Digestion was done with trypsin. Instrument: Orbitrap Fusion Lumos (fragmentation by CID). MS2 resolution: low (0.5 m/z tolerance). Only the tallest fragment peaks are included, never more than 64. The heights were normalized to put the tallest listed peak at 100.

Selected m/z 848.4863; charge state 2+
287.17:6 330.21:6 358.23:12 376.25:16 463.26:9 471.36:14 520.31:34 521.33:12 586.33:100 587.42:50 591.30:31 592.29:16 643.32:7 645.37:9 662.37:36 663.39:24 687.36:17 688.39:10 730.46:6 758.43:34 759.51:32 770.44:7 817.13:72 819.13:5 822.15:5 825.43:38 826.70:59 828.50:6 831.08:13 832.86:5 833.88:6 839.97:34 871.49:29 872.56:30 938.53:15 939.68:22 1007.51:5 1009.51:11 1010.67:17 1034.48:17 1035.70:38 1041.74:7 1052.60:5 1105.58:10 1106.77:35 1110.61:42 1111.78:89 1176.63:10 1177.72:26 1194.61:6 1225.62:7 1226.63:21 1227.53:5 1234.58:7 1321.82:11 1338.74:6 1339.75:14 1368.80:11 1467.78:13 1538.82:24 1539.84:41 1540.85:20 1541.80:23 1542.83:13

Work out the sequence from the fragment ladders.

In neutral form, the 2+ precursor at m/z 848.4863 has a mass of 1694.958 Da.

Starting from water plus a proton (19.018), the y series reads from the C-terminus:
y1 376.25: +357.23 = K(+229.16)
y2 463.26: +87.01 = S
y3 520.31: +57.05 = G
y4 591.30: +70.99 = A
y5 662.37: +71.07 = A
y6 825.43: +163.06 = Y
y7 938.53: +113.10 = L/I
y8 1009.51: +70.98 = A
y9 1110.61: +101.10 = T
y10 1225.62: +115.01 = D
y11 1338.74: +113.12 = L/I
From the final y ion to the whole peptide (MH+): 357.23 = a mass that would fit Q, or A + G, after taking off the terminal +229.16

The b-ion series, read from the N-terminus, with a start of 1.007 (one proton):
b1 287.17: +286.16 = G with the terminal +229.16
b2 358.23: +71.06 = A
b3 471.36: +113.13 = L/I
b4 586.33: +114.97 = D
b5 687.36: +101.03 = T
b6 758.43: +71.07 = A
b7 871.49: +113.06 = L/I
b8 1034.48: +162.99 = Y
b9 1105.58: +71.10 = A
b10 1176.63: +71.05 = A
MH+ less water exceeds the last b ion by 501.32, corresponding to a stretch of undetermined residues

The peptide assignment is (tmt)-GALDTALYAAGSK(tmt), for which the calculated mass is 1694.961 Da. The ladders do not distinguish L from I.

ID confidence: 0.99
Ion assignments:
376.25  y1+ +K(tmt)
463.26  y2+ +S
520.31  y3+ +G
591.30  y4+ +A
662.37  y5+ +A
825.43  y6+ +Y
938.53  y7+ +L
1009.51  y8+ +A
1110.61  y9+ +T
1225.62  y10+ +D
1338.74  y11+ +L
287.17  b1+ +(tmt)-G
358.23  b2+ +A
471.36  b3+ +L
586.33  b4+ +D
687.36  b5+ +T
758.43  b6+ +A
871.49  b7+ +L
1034.48  b8+ +Y
1105.58  b9+ +A
1176.63  b10+ +A
645.37  y5-NH3+
330.21  a2+
730.46  a6+
521.33  y3+ 13C
587.42  b4+ 13C